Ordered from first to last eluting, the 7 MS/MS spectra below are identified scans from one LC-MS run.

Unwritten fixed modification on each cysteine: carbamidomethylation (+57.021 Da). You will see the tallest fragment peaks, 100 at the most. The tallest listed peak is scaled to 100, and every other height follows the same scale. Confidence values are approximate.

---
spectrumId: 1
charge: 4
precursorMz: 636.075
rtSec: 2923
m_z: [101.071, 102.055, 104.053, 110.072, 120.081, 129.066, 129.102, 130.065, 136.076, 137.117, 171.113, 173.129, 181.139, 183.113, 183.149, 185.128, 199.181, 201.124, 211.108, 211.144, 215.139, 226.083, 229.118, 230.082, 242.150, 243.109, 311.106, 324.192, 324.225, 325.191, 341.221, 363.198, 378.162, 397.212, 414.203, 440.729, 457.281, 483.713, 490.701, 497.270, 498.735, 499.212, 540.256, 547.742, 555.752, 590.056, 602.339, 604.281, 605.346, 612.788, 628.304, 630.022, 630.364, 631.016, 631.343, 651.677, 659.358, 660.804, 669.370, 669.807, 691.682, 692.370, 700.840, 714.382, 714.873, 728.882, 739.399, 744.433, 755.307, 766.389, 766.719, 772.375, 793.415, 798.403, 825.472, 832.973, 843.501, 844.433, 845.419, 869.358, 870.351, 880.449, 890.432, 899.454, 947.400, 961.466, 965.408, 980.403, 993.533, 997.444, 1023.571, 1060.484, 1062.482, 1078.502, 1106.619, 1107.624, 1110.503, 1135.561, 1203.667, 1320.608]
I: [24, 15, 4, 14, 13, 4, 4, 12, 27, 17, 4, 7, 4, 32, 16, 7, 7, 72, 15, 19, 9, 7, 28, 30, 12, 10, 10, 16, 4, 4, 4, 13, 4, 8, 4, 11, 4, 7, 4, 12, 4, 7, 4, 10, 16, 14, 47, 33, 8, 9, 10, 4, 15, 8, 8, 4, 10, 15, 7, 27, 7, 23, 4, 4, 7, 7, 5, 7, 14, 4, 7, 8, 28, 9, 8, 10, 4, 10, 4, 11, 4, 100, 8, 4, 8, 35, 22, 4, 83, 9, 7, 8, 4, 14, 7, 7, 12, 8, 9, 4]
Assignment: EVLQCHESLQNPLLSTSKSTRN, probability 90%
Annotation:
- imm Q, 101.071
- a1, 102.055
- imm H, 110.072
- PL-CO internal, 183.149
- a2, 201.124
- b2-H2O, 211.108
- PL internal, 211.144
- b2, 229.118
- LQ internal, 242.150
- QN internal, 243.109
- b3-H2O, 324.192
- VLQ internal, 341.221
- y7^2+, 397.212
- y8^2+, 440.729
- y9^2+, 497.270
- y11^2+, 602.339
- b10-NH3^2+, 604.281
- b10^2+, 612.788
- y12^2+, 659.358
- b11-H2O^2+, 660.804
- b11^2+, 669.807
- y6, 692.370
- y13-H2O^2+, 714.382
- y13-NH3^2+, 714.873
- y7, 793.415
- y8, 880.449
- b8-H2O, 965.408
- y9, 993.533
- b9-H2O, 1078.502
- y10, 1106.619
- y10 isotope, 1107.624
- y11, 1203.667
- b11-H2O, 1320.608

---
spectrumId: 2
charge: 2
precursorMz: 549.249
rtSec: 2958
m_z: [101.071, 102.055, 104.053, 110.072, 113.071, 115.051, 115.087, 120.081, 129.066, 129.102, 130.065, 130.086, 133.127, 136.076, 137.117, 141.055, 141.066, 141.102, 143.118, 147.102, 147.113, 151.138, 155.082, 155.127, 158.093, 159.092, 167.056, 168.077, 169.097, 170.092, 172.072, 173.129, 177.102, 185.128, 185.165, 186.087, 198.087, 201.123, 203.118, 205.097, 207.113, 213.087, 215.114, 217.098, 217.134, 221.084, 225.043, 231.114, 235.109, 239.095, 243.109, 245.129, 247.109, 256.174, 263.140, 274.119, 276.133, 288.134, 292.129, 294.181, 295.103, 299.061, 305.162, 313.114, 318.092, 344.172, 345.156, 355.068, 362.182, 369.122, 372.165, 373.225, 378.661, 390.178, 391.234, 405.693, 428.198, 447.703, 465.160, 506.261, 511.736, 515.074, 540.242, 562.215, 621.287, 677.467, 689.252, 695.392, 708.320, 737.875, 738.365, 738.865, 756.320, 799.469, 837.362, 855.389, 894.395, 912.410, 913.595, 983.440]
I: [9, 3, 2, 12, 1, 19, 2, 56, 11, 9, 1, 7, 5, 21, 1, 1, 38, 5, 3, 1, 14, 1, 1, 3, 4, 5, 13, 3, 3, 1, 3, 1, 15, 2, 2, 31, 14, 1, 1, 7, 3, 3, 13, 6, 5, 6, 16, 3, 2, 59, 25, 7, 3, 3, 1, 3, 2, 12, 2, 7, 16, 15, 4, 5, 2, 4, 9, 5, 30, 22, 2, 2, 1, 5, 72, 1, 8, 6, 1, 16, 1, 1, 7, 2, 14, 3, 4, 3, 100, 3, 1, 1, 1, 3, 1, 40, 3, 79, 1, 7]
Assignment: GGAGFSDDPFK, probability 99%
Annotation:
- GA-CO internal, 101.071
- b2, 115.051
- imm F, 120.081
- GA internal, 129.066
- y1-H2O, 129.102
- y1-NH3, 130.086
- y1, 147.113
- a3, 158.093
- b3-H2O, 168.077
- GF-CO internal, 177.102
- b3, 186.087
- GF internal, 205.097
- FS-CO internal, 207.113
- DP internal, 213.087
- a4, 215.114
- FS-H2O internal, 217.098
- PF-CO internal, 217.134
- FS internal, 235.109
- b4, 243.109
- PF internal, 245.129
- GFS-H2O internal, 274.119
- AGF internal, 276.133
- GFS internal, 292.129
- y2, 294.181
- SDD internal, 318.092
- a5, 362.182
- b5-H2O, 372.165
- y3-H2O, 373.225
- b5, 390.178
- y3, 391.234
- y7^2+, 428.198
- y8-H2O^2+, 447.703
- FSDD internal, 465.160
- y4, 506.261
- y10-H2O^2+, 511.736
- parent-H2O^2+, 540.242
- y5, 621.287
- b8-H2O, 689.252
- y6, 708.320
- y7, 855.389
- y8-H2O, 894.395
- y8, 912.410
- y9, 983.440

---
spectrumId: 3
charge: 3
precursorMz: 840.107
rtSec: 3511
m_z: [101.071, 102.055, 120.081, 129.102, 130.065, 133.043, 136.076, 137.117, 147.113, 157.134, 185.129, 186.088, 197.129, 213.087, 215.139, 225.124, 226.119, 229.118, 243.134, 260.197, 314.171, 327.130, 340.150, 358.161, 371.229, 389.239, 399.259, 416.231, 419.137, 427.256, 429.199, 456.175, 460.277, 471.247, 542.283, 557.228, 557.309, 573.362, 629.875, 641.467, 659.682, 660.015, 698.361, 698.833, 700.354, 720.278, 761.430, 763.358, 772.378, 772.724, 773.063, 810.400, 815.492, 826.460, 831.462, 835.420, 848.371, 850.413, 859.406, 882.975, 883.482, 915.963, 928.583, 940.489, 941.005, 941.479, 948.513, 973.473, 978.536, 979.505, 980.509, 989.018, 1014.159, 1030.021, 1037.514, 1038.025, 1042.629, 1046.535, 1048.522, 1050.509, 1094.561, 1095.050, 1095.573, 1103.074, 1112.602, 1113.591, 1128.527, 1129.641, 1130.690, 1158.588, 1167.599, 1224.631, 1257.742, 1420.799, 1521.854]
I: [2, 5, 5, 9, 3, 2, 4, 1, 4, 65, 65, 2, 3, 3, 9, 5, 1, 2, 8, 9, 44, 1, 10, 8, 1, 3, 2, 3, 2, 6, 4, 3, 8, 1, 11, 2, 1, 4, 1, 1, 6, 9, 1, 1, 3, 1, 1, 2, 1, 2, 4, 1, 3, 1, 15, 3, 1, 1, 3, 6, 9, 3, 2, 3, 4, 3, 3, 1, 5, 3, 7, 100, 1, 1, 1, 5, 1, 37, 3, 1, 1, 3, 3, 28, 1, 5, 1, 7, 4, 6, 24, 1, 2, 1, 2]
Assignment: ALELDPDNETYKSN(+0.98)LKIAELKL, probability 85%; alternatively ALELDPDN(+0.98)ETYKSNLKIAELKL, probability 5%
Annotation for the leading candidate:
- imm E, 102.055
- imm Y, 136.076
- a2, 157.134
- b2, 185.129
- DP internal, 213.087
- LE-CO internal, 215.139
- LE-H2O internal, 225.124
- LD internal, 229.118
- LE internal, 243.134
- y2, 260.197
- b3, 314.171
- PDN internal, 327.130
- ELD-H2O internal, 340.150
- ELD internal, 358.161
- ELK internal, 371.229
- y7-NH3^2+, 399.259
- b4, 427.256
- b5, 542.283
- y5, 573.362
- PDNETY internal, 720.278
- y13^2+, 761.430
- y15^2+, 882.975
- y15^2+ isotope, 883.482
- y16^2+, 940.489
- b17^2+, 973.473
- y17-NH3^2+, 980.509
- y17^2+, 989.018
- y18-H2O^2+, 1037.514
- y18-NH3^2+, 1038.025
- y9, 1042.629
- y18^2+, 1046.535
- y19-NH3^2+, 1094.561
- y19^2+, 1103.074
- y20-H2O^2+, 1158.588
- y20^2+, 1167.599
- y13, 1521.854

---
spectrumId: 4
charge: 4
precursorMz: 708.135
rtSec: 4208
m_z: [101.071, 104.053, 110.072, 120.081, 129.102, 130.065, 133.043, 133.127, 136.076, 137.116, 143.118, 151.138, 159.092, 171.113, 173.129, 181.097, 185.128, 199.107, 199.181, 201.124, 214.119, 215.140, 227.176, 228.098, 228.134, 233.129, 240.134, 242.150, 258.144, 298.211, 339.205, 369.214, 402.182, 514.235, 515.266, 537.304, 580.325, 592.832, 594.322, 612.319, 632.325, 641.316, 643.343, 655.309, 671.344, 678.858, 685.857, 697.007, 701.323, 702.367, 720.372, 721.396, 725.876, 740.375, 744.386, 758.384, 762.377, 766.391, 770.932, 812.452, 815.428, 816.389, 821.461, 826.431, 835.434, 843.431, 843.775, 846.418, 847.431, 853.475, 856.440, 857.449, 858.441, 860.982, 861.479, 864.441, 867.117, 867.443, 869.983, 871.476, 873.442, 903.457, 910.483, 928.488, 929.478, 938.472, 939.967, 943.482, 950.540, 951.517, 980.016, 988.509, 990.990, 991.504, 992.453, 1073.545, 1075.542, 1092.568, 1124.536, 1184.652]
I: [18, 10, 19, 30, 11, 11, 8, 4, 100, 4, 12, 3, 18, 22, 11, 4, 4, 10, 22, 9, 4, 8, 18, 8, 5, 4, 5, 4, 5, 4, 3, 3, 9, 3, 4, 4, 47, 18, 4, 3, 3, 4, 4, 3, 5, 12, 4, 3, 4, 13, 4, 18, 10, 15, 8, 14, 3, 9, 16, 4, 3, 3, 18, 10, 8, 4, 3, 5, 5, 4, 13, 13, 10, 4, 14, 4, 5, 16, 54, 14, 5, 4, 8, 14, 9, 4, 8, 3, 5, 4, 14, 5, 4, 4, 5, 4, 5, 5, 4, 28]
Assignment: VASVCLQIGYPTVASVPHSIINGYKR, probability 90%
Annotation:
- imm Q, 101.071
- imm H, 110.072
- imm C(cam), 133.043
- imm Y, 136.076
- a2, 143.118
- b2, 171.113
- TV-CO internal, 173.129
- PT-H2O internal, 181.097
- PT internal, 199.107
- II-CO internal, 199.181
- TV internal, 201.124
- II internal, 227.176
- IN internal, 228.134
- b3-H2O, 240.134
- LQ internal, 242.150
- b3, 258.144
- b4-H2O, 339.205
- PTVA internal, 369.214
- CLQ internal, 402.182
- CLQI internal, 515.266
- y16^3+, 580.325
- y10^2+, 592.832
- b6-H2O, 612.319
- y13^2+, 721.396
- b7-H2O, 740.375
- b7, 758.384
- y14^2+, 770.932
- y15-H2O^2+, 812.452
- y15^2+, 821.461
- y16-H2O^2+, 860.982
- y16-NH3^2+, 861.479
- y16^2+, 869.983
- b8, 871.476
- b9-H2O, 910.483
- b9, 928.488
- y8, 950.540
- y17^2+, 951.517
- y18^2+, 980.016
- b10-H2O, 1073.545
- y10, 1184.652

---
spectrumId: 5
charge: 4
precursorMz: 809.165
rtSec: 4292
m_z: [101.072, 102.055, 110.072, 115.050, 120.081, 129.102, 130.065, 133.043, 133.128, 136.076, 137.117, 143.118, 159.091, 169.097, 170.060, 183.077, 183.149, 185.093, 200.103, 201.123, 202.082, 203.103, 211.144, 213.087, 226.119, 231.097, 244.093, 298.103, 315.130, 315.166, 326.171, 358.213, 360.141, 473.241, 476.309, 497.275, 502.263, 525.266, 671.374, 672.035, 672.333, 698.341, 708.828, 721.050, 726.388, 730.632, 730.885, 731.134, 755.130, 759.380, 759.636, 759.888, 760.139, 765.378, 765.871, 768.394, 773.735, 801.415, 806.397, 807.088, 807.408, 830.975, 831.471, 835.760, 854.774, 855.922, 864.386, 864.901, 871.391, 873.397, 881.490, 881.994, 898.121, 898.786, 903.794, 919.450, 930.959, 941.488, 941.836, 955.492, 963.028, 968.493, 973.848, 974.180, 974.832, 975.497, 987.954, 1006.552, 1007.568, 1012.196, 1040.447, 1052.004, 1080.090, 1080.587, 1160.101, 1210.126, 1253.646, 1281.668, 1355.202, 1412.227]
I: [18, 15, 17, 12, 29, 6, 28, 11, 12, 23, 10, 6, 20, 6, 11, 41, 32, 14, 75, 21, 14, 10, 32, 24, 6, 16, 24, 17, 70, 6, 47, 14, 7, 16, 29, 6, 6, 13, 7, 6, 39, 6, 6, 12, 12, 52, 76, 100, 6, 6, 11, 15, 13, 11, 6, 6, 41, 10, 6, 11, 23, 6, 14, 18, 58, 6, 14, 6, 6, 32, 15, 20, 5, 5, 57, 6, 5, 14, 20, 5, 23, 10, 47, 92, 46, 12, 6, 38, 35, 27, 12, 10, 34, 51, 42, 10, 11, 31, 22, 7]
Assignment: AQDPLFGSVCFSYTNGCHLKPSLLLRPR, probability 90%
Annotation:
- imm Q, 101.072
- imm H, 110.072
- imm F, 120.081
- imm C(cam), 133.043
- imm Y, 136.076
- b2-NH3, 183.077
- b2, 200.103
- b3-NH3, 298.103
- b3, 315.130
- DPL internal, 326.171
- PLF internal, 358.213
- DPLF internal, 473.241
- y8^2+, 476.309
- a5, 497.275
- b5, 525.266
- y17^3+, 671.374
- b6, 672.333
- y25^4+, 730.632
- y25^4+ isotope, 730.885
- y25^4+ 2nd isotope, 731.134
- y19^3+, 773.735
- y14^2+, 830.975
- y21^3+, 835.760
- y22^3+, 854.774
- y15^2+, 881.490
- y15^2+ isotope, 881.994
- y23^3+, 903.794
- y24^3+, 941.488
- y16^2+, 963.028
- y25^3+, 973.848
- y25^3+ isotope, 974.180
- y17^2+, 1006.552
- y26^3+, 1012.196
- y18^2+, 1080.090
- y18^2+ isotope, 1080.587
- y19^2+, 1160.101
- y22^2+, 1281.668
- y23^2+, 1355.202

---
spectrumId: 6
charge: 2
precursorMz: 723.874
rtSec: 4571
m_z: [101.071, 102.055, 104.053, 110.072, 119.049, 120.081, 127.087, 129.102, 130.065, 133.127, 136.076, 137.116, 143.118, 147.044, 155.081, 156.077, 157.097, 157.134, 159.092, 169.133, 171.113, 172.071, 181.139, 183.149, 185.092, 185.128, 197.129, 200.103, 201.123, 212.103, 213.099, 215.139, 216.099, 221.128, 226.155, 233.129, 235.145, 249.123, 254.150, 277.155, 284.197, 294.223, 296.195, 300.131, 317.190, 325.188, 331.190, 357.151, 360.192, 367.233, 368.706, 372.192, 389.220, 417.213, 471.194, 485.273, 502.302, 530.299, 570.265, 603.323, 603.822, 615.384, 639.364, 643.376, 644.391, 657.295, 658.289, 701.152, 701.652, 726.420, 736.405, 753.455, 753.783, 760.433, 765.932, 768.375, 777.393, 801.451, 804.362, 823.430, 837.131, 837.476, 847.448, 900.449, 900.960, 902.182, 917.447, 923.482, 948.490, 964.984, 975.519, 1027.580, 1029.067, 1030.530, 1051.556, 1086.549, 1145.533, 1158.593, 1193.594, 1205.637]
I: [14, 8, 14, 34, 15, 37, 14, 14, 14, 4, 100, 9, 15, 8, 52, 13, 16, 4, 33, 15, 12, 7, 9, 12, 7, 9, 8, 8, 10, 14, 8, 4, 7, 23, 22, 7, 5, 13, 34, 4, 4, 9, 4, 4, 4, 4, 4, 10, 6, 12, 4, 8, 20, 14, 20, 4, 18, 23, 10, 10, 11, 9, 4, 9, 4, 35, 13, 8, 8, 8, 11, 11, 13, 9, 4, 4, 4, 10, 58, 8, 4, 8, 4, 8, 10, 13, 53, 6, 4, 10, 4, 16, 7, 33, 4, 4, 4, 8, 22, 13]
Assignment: GPVYLLFSVNGSGH, probability 99%
Annotation:
- imm H, 110.072
- imm F, 120.081
- a2, 127.087
- imm Y, 136.076
- b2, 155.081
- y1, 156.077
- PV-CO internal, 169.133
- NG internal, 172.071
- PV internal, 197.129
- y2, 213.099
- a3, 226.155
- b3, 254.150
- YL internal, 277.155
- y3, 300.131
- y4, 357.151
- PVY internal, 360.192
- a4, 389.220
- b4, 417.213
- y5, 471.194
- a5, 502.302
- b5, 530.299
- y6, 570.265
- a6, 615.384
- b6, 643.376
- y7, 657.295
- y8, 804.362
- y9, 917.447
- y10, 1030.530
- y11, 1193.594

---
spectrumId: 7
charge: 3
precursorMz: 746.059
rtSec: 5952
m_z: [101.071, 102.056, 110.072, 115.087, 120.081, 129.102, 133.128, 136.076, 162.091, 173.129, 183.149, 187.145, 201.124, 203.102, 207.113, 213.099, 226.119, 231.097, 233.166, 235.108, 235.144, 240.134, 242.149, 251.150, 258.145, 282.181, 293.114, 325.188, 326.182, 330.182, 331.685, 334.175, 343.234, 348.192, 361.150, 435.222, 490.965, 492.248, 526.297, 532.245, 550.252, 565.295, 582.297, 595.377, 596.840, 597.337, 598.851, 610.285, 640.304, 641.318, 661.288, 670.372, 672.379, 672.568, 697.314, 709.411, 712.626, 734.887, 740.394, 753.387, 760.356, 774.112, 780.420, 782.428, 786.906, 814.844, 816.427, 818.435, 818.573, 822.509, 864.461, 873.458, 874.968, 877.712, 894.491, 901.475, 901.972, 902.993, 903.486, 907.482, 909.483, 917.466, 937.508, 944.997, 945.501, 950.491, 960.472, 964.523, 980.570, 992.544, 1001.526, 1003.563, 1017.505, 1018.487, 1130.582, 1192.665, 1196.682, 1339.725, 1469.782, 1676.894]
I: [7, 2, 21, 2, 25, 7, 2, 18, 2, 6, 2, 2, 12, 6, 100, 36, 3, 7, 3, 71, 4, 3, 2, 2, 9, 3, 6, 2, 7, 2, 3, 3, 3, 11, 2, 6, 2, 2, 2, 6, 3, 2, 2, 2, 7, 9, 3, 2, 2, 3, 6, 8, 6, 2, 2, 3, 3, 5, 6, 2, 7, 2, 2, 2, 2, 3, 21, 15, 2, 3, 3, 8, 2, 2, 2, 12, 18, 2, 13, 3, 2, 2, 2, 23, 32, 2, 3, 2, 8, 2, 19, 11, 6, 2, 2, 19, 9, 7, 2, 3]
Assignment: SFLSGLYEFPLNKVDSLLHG, probability 99%
Annotation:
- imm E, 102.056
- imm H, 110.072
- imm F, 120.081
- imm Y, 136.076
- LS-CO internal, 173.129
- LS internal, 201.124
- a2, 207.113
- y2, 213.099
- b2, 235.108
- LSG-H2O internal, 240.134
- LH internal, 251.150
- LSG internal, 258.145
- YE internal, 293.114
- PLN internal, 325.188
- y3, 326.182
- b3-H2O, 330.182
- GLY internal, 334.175
- b3, 348.192
- b4, 435.222
- b5, 492.248
- y5, 526.297
- y11^2+, 596.840
- y11^2+ isotope, 597.337
- y6, 641.318
- y12^2+, 670.372
- y13^2+, 734.887
- y7, 740.394
- y14^2+, 816.427
- y15-NH3^2+, 864.461
- y16^2+, 901.475
- y16^2+ isotope, 901.972
- y17^2+, 944.997
- y17^2+ isotope, 945.501
- y9-H2O, 964.523
- y18-H2O^2+, 992.544
- y18^2+, 1001.526
- y11, 1192.665
- y12, 1339.725

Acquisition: The specimen is from Homo sapiens. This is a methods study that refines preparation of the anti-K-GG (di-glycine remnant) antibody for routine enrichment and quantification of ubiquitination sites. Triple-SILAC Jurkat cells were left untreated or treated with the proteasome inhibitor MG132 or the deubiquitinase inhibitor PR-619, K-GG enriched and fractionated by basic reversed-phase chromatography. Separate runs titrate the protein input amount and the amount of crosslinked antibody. Conditions of this sample: strain: Jurkat; extract: K-GG peptide immunoprecipitation; method: SILAC triple labelling (light/medium/heavy), basic reversed-phase fractionation; fraction: basic reversed-phase fraction 2. Fragmentation | HCD.